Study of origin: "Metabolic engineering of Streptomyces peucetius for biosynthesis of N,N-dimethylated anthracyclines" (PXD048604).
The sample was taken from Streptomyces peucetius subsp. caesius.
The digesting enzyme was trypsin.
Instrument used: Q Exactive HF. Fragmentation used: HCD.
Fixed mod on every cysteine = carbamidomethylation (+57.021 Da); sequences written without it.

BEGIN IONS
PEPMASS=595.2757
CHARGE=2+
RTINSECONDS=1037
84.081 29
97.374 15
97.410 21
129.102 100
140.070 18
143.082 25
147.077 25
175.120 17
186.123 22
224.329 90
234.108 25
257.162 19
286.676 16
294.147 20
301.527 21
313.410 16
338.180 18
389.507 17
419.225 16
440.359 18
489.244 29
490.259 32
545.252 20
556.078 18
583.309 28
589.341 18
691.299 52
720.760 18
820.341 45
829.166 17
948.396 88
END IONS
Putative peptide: AAVGAESDGAADR (prob. 99%)
Mods: none | Elemental formula: C46H76N16O21 | Monoisotopic mass: 1188.5371 Da | Error: -0.2 ppm | Share of listed intensity explained: 28% | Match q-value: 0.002 | Neutral mass: 1188.537 Da
Peaks accounted for: 143.082 -> b2; 175.120 -> y1; 489.244 -> y5; 691.299 -> y7; 820.341 -> y8; 948.396 -> y10